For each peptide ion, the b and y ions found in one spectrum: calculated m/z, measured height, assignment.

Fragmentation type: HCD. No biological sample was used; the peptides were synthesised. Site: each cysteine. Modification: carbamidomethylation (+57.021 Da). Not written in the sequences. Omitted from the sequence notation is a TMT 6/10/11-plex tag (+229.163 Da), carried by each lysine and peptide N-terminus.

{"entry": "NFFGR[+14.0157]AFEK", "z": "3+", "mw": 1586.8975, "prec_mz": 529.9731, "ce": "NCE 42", "mzs": [326.697, 344.213, 376.276, 433.248, 447.274, 468.766, 475.785, 491.282, 505.318, 542.300, 549.319, 606.822, 622.853, 638.350, 652.387, 695.371, 723.424], "intensities": [30, 889, 989, 170, 40, 40, 60, 979, 999, 30, 120, 140, 220, 509, 699, 529, 639], "label": ["y(3)++", "b(1)", "y(1)", "b(5)++", "y(5)++", "b(6)++", "y(6)++", "b(2)", "y(2)", "b(7)++", "y(7)++", "b(8)++", "y(8)++", "b(3)", "y(3)", "b(4)", "y(4)"]}

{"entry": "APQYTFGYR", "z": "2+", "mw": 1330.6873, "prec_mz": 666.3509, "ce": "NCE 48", "mzs": [175.119, 301.207, 338.182, 395.204, 398.260, 516.251, 526.319, 542.272, 643.320, 689.382, 790.430, 806.383, 934.442, 1031.495, 1157.583], "intensities": [909, 999, 80, 150, 100, 20, 579, 140, 90, 150, 70, 90, 50, 100, 20], "label": ["y(1)", "b(1)", "y(2)", "y(3)", "b(2)", "y(8)++", "b(3)", "y(4)", "y(5)", "b(4)", "b(5)", "y(6)", "y(7)", "y(8)", "b(8)"]}

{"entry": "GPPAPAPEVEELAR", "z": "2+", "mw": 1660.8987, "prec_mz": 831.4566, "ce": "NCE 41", "mzs": [175.119, 246.156, 287.192, 359.240, 384.244, 471.748, 481.297, 488.283, 507.267, 552.334, 555.793, 591.312, 617.325, 649.387, 688.364, 716.394, 720.424, 845.436, 942.489, 946.520, 1013.526, 1045.588, 1110.579, 1174.631, 1181.616, 1278.669, 1303.673, 1375.722], "intensities": [569, 100, 999, 300, 400, 140, 50, 330, 10, 679, 20, 10, 90, 40, 70, 320, 519, 60, 370, 160, 110, 30, 549, 40, 150, 300, 40, 160], "label": ["y(1)", "y(2)", "b(1)", "y(3)", "b(2)", "y(8)++", "b(3)", "y(4)", "y(9)++", "b(4)", "y(10)++", "y(11)++", "y(5)", "b(5)", "y(13)++", "y(6)", "b(6)", "y(7)", "y(8)", "b(8)", "y(9)", "b(9)", "y(10)", "b(10)", "y(11)", "y(12)", "b(11)", "y(13)"]}

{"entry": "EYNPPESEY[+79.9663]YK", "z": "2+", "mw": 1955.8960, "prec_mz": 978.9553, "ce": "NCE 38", "mzs": [359.213, 376.276, 522.276, 539.339, 612.773, 636.319, 661.299, 733.372, 782.369, 911.411, 959.467, 998.443, 1046.499, 1127.486, 1175.542, 1224.539, 1321.591, 1418.571, 1435.634, 1598.698], "intensities": [699, 330, 490, 180, 70, 999, 190, 130, 140, 30, 70, 150, 30, 30, 40, 190, 290, 30, 20, 10], "label": ["b(1)", "y(1)", "b(2)", "y(2)", "y(7)++", "b(3)", "y(8)++", "b(4)", "y(3)", "y(4)", "b(6)", "y(5)", "b(7)", "y(6)", "b(8)", "y(7)", "y(8)", "b(9)", "y(9)", "y(10)"]}

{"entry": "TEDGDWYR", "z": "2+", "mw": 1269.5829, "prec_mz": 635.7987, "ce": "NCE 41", "mzs": [175.119, 331.218, 338.182, 460.260, 524.262, 575.287, 632.309, 639.289, 696.310, 747.336, 811.337, 933.415, 940.380], "intensities": [659, 120, 100, 120, 819, 320, 90, 20, 430, 999, 70, 70, 40], "label": ["y(1)", "b(1)", "y(2)", "b(2)", "y(3)", "b(3)", "b(4)", "y(4)", "y(5)", "b(5)", "y(6)", "b(6)", "y(7)"]}

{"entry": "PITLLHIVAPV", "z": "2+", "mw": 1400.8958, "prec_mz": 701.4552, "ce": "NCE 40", "mzs": [215.139, 286.176, 440.307, 452.795, 509.337, 541.355, 558.871, 654.439, 767.523, 904.582, 1017.666], "intensities": [300, 40, 50, 589, 80, 130, 20, 430, 999, 100, 20], "label": ["y(2)", "y(3)", "b(2)", "b(6)++", "b(7)++", "b(3)", "b(8)++", "b(4)", "b(5)", "b(6)", "b(7)"]}

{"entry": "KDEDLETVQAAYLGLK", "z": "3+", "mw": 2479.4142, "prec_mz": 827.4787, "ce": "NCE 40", "mzs": [294.218, 351.731, 376.276, 416.252, 473.766, 489.360, 530.308, 546.381, 587.428, 594.829, 645.353, 659.465, 694.887, 702.455, 758.917, 794.435, 822.529, 829.954, 831.498, 893.566, 946.525, 964.603, 1059.609, 1092.661, 1188.651, 1289.699, 1388.767], "intensities": [10, 250, 500, 60, 999, 160, 180, 629, 40, 739, 549, 310, 170, 70, 220, 70, 150, 10, 20, 90, 130, 70, 30, 30, 60, 30, 10], "label": ["b(1)++", "b(2)++", "y(1)", "b(3)++", "b(4)++", "y(2)", "b(5)++", "y(3)", "b(1)", "b(6)++", "b(7)++", "y(4)", "b(8)++", "b(2)", "b(9)++", "b(10)++", "y(5)", "b(11)++", "b(3)", "y(6)", "b(4)", "y(7)", "b(5)", "y(8)", "b(6)", "b(7)", "b(8)"]}

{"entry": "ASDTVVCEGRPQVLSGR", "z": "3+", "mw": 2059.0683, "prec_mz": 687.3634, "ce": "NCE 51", "mzs": [175.119, 232.140, 301.207, 319.172, 388.239, 432.257, 503.266, 531.325, 604.314, 659.383, 703.382, 756.436, 802.451, 871.459], "intensities": [360, 80, 180, 90, 110, 100, 999, 80, 549, 60, 200, 180, 50, 10], "label": ["y(1)", "y(2)", "b(1)", "y(3)", "b(2)", "y(4)", "b(3)", "y(5)", "b(4)", "y(6)", "b(5)", "y(7)", "b(6)", "b(14)++"]}